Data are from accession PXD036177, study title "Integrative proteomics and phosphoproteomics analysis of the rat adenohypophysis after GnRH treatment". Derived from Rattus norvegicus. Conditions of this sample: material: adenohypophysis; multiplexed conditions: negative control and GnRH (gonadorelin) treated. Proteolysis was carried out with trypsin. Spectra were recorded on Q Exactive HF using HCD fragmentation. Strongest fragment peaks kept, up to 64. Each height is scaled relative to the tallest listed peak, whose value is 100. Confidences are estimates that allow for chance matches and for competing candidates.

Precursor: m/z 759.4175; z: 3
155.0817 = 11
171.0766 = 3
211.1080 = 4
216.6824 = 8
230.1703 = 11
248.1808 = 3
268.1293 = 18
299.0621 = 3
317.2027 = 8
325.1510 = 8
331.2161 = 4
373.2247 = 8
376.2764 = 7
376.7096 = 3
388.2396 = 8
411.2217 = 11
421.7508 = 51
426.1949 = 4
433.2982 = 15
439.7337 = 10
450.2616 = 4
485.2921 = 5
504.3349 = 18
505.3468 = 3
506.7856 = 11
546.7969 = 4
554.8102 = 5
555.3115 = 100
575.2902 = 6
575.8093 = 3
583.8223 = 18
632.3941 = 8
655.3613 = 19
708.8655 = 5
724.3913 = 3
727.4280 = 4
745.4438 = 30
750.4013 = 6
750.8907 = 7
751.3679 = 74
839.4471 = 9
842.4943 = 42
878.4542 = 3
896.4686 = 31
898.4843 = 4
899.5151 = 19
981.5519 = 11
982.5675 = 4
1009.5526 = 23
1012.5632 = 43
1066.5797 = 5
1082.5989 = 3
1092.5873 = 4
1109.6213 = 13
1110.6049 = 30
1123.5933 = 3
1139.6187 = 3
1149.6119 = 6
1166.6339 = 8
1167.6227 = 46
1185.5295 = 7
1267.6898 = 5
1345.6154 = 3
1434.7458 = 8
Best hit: [+229.1629]-TGPP[+15.9949]GPSGITGPP[+15.9949]GPP[+15.9949]GAAGK[+229.1629]
Probability correct: 0.75
Peak identities: {"376.28": "y1", "433.30": "y2", "504.33": "y3", "632.39": "y5", "745.44": "y6", "373.22": "y6^2+", "842.49": "y7", "421.75": "y7^2+", "899.52": "y8", "450.26": "y8^2+", "1012.56": "y9", "506.79": "y9^2+", "1109.62": "y10", "555.31": "y10^2+", "1166.63": "y11", "583.82": "y11^2+", "1267.69": "y12", "331.22": "b1", "388.24": "b2", "485.29": "b3", "655.36": "b5", "839.45": "b7", "896.47": "b8", "1009.55": "b9", "1110.60": "b10", "1167.62": "b11", "1434.75": "b14", "546.80": "y10-17^2+", "878.45": "b8-18", "1092.59": "b10-18", "1149.61": "b11-18", "981.55": "a9", "1082.60": "a10", "155.08": "int. GP", "171.08": "int. P[+15.9949]G", "211.11": "int. PP[+15.9949]", "268.13": "int. GPP[+15.9949]", "325.15": "int. GPP[+15.9949]G", "230.17": "cleaved tag"}